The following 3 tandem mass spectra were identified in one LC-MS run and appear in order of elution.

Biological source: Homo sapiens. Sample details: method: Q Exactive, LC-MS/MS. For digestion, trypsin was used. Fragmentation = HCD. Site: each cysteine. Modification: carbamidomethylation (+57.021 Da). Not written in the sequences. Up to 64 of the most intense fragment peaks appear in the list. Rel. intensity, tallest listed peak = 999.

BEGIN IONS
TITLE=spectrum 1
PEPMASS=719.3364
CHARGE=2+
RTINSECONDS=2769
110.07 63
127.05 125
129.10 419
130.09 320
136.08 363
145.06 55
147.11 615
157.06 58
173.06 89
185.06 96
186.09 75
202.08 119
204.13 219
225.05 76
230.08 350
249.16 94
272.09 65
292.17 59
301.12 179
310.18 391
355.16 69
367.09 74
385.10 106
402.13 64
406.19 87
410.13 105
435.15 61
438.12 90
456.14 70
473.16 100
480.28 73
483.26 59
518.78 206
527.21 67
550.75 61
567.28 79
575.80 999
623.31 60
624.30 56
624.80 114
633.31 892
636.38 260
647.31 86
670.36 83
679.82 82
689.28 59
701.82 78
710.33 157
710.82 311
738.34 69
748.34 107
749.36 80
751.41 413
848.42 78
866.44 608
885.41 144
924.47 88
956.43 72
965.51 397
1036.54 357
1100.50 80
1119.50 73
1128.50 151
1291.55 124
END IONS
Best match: GDN[Deamidated]NAVDDRGLYK [0.95]
Peak identities: 147.11 is y1; 310.18 is y2; 480.28 is y4; 636.38 is y5; 751.41 is y6; 866.44 is y7; 965.51 is y8; 483.26 is y8++; 1036.54 is y9; 518.78 is y9++; 575.80 is y10++; 633.31 is y11++; 173.06 is b2; 402.13 is b4; 473.16 is b5; 1128.50 is b11; 1291.55 is b12; 129.10 is y1-H2O; 130.09 is y1-NH3; 292.17 is y2-H2O; 848.42 is y7-H2O; 567.28 is y10-NH3++; 624.30 is y11-H2O++; 624.80 is y11-NH3++; 385.10 is b4-NH3; 456.14 is b5-NH3; 145.06 is a2; 1100.50 is a11; 710.33 is parent-H2O++; 710.82 is parent-NH3++; 186.09 is NA internal; 202.08 is N[Deamidated]N-CO internal; 230.08 is N[Deamidated]N internal; 301.12 is N[Deamidated]NA internal; 136.08 is imm. Y

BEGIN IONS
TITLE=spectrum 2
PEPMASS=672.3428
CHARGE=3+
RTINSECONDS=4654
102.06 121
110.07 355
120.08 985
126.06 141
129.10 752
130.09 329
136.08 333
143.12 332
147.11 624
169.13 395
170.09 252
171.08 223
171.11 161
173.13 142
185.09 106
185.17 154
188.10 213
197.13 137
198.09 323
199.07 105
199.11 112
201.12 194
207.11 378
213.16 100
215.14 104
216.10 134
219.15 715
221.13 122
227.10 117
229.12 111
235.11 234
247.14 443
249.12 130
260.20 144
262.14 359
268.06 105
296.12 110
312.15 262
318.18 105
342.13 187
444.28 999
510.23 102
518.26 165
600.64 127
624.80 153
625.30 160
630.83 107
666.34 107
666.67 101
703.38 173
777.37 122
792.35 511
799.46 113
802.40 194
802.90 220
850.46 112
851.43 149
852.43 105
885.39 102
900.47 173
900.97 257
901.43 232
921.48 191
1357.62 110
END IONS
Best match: QSPVDIDTHTAKYDPSLK [0.90]
Peak identities: 147.11 is y1; 260.20 is y2; 444.28 is y4; 850.46 is y7; 630.83 is y11++; 802.40 is y14++; 900.47 is y16++; 600.64 is y16+++; 216.10 is b2; 129.10 is y1-H2O; 130.09 is y1-NH3; 198.09 is b2-H2O; 199.07 is b2-NH3; 296.12 is b3-NH3; 510.23 is b5-NH3; 777.37 is b14-H2O++; 188.10 is a2; 666.34 is parent-H2O+++; 666.67 is parent-NH3+++; 312.15 is PVD internal; 110.07 is imm. H; 136.08 is imm. Y; 802.90 is y14++ iso1; 900.97 is y16++ iso1

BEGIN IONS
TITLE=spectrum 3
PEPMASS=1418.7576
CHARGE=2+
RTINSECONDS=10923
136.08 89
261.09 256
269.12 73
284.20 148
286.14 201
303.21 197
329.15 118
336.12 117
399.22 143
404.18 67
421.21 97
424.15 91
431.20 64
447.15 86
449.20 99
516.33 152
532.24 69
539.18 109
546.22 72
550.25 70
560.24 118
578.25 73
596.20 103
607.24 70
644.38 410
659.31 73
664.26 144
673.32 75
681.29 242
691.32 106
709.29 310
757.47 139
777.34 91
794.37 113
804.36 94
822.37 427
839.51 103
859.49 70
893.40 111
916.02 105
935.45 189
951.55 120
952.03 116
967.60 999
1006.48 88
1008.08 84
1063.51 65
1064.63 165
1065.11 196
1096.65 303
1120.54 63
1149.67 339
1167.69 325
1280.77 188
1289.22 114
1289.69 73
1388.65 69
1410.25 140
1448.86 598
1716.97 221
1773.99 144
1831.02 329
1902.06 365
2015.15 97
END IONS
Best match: MEYDGILIAGGPGNPALAEPLIQNVRK [0.99]
Peak identities: 303.21 is y2; 644.38 is y5; 757.47 is y6; 967.60 is y8; 1096.65 is y9; 1167.69 is y10; 1280.77 is y11; 1448.86 is y13; 1716.97 is y16; 1773.99 is y17; 1831.02 is y18; 916.02 is y18++; 1902.06 is y19; 2015.15 is y20; 1008.08 is y20++; 1064.63 is y21++; 1149.67 is y23++; 261.09 is b2; 424.15 is b3; 539.18 is b4; 596.20 is b5; 709.29 is b6; 822.37 is b7; 935.45 is b8; 1006.48 is b9; 1063.51 is b10; 1120.54 is b11; 1388.65 is b14; 804.36 is b7-H2O; 681.29 is a6; 794.37 is a7; 1410.25 is parent-NH3++; 269.12 is PGN internal; 284.20 is GIL internal; 286.14 is DGI internal; 336.12 is YDG internal; 399.22 is DGIL internal; 449.20 is YDGI internal; 136.08 is imm. Y